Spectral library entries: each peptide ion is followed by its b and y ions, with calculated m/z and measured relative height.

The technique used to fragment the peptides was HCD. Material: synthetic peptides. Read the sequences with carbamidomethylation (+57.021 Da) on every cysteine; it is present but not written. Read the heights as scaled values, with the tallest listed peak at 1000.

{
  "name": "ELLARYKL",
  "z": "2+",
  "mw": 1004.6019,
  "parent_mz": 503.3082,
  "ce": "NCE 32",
  "data": [[132.102, 110, "y1"], [243.134, 260, "b2"], [260.197, 50, "y2"], [325.703, 30, "y5++"], [356.218, 20, "b3"], [382.245, 150, "y6++"], [437.761, 140, "b7++"], [438.787, 90, "y7++"], [579.361, 100, "y4"], [583.356, 50, "b5"], [650.398, 610, "y5"], [763.482, 1000, "y6"], [874.515, 120, "b7"], [876.567, 50, "y7"]]
}

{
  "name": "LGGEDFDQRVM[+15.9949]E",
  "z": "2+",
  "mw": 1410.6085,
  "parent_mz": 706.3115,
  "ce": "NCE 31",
  "data": [[148.060, 83, "y1"], [171.113, 524, "b2"], [228.134, 571, "b3"], [295.096, 714, "y2"], [357.177, 250, "b4"], [394.164, 190, "y3"], [472.204, 286, "b5"], [550.265, 417, "y4"], [632.785, 107, "b11++"], [649.770, 83, "y11++"], [678.324, 940, "y5"], [734.299, 417, "b7"], [793.351, 1000, "y6"], [940.419, 762, "y7"], [1018.459, 202, "b9"], [1055.446, 905, "y8"], [1117.527, 214, "b10"], [1184.489, 143, "y9"], [1241.510, 298, "y10"], [1264.563, 119, "b11"], [1298.532, 524, "y11"]]
}

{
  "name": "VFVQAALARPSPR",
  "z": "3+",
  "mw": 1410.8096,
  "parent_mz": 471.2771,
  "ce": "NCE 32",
  "data": [[175.119, 20, "y1"], [247.144, 150, "b2"], [398.743, 10, "y7++"], [434.262, 60, "y8++"], [456.257, 40, "y4"], [469.780, 210, "y9++"], [533.809, 530, "y10++"], [583.344, 1000, "y11++"], [656.878, 380, "y12++"]]
}

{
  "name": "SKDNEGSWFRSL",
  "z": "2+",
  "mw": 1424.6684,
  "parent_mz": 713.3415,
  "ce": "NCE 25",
  "data": [[132.102, 40, "y1"], [216.134, 420, "b2"], [219.134, 50, "y2"], [331.161, 250, "b3"], [375.235, 190, "y3"], [445.204, 60, "b4"], [522.303, 270, "y4"], [574.247, 280, "b5"], [604.278, 390, "b10++"], [631.268, 60, "b6"], [647.794, 220, "b11++"], [669.826, 140, "y11++"], [708.383, 240, "y5"], [718.300, 100, "b7"], [795.415, 170, "y6"], [852.436, 810, "y7"], [904.380, 80, "b8"], [981.479, 240, "y8"], [1051.448, 90, "b9"], [1095.522, 320, "y9"], [1207.549, 90, "b10"], [1210.549, 1000, "y10"]]
}

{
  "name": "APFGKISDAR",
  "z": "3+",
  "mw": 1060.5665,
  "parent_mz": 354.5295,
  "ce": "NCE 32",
  "data": [[169.097, 90, "b2"], [175.119, 120, "y1"], [246.156, 1000, "y2"], [345.201, 80, "y6++"], [361.183, 100, "y3"], [373.187, 10, "b4"], [373.711, 130, "y7++"], [447.246, 140, "y8++"], [448.215, 490, "y4"], [561.299, 540, "y5"], [689.394, 80, "y6"], [746.416, 260, "y7"], [893.484, 60, "y8"]]
}

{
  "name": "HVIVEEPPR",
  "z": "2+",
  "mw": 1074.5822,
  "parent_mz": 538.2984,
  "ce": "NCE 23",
  "data": [[175.119, 110, "y1"], [237.135, 670, "b2"], [350.219, 140, "b3"], [369.224, 170, "y3"], [449.287, 40, "b4"], [498.267, 90, "y4"], [578.330, 60, "b5"], [627.310, 110, "y5"], [707.372, 160, "b6"], [726.378, 270, "y6"], [839.462, 1000, "y7"], [938.531, 190, "y8"]]
}